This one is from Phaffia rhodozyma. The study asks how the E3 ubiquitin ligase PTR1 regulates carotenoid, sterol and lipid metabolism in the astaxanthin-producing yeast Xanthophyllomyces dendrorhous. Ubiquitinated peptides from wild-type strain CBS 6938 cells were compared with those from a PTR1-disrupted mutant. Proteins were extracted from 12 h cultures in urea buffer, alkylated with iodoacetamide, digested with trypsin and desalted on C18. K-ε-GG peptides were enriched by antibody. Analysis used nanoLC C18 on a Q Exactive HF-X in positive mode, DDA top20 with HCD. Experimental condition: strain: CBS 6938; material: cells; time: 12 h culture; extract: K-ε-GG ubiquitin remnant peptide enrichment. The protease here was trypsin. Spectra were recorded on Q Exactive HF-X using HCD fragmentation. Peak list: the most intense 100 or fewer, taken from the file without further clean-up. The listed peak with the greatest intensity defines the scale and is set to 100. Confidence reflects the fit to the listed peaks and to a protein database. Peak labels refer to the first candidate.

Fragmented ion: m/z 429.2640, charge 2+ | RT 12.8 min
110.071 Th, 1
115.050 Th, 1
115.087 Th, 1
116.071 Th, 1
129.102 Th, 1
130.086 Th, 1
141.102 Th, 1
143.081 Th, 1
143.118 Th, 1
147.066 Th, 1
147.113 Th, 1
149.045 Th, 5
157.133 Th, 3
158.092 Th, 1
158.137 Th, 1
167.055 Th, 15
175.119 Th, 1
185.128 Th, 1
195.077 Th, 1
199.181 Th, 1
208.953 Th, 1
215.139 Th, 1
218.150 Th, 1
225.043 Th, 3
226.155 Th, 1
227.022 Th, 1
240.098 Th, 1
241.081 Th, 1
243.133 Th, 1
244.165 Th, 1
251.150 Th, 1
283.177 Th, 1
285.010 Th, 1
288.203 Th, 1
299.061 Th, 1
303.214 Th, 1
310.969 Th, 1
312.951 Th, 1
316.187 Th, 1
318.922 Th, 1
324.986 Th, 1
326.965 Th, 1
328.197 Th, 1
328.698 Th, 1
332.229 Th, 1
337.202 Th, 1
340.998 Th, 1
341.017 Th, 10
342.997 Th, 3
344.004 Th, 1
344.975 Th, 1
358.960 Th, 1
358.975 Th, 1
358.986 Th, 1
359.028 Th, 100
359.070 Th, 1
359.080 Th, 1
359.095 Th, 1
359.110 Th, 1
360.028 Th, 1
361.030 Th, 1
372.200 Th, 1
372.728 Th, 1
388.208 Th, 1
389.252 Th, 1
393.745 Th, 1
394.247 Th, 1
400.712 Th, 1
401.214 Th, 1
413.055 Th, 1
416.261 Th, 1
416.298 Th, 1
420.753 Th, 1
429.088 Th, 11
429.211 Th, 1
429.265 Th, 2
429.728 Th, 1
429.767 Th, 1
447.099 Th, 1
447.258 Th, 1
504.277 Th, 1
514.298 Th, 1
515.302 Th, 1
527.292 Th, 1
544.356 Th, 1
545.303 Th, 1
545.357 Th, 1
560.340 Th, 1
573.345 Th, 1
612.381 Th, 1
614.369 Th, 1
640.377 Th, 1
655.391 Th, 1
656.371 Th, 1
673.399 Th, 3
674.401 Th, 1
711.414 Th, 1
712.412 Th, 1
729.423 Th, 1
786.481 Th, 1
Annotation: 673.399: y5 | 157.133: a2 | 429.265: parent++ | 544.356: y4 | 185.128: b2 | 674.401: y5 iso1 | 129.102: y1-H2O | 328.197: y5-H2O++ | 147.113: y1 | 429.767: parent++ iso1 | 655.391: y5-H2O | 393.745: y6++ | 337.202: y5++ | 130.086: y1-NH3 | 416.298: y3 | 656.371: y5-NH3 | 711.414: b6 | 394.247: y6++ iso1 | 158.137: a2 iso1 | 545.357: y4 iso1 | 303.214: y2 | 328.698: y5-H2O++ iso1 | 786.481: y6 | 712.412: b6 iso1 | 420.753: parent-NH3++
Possible identities:
1. AIEQLRK (60%)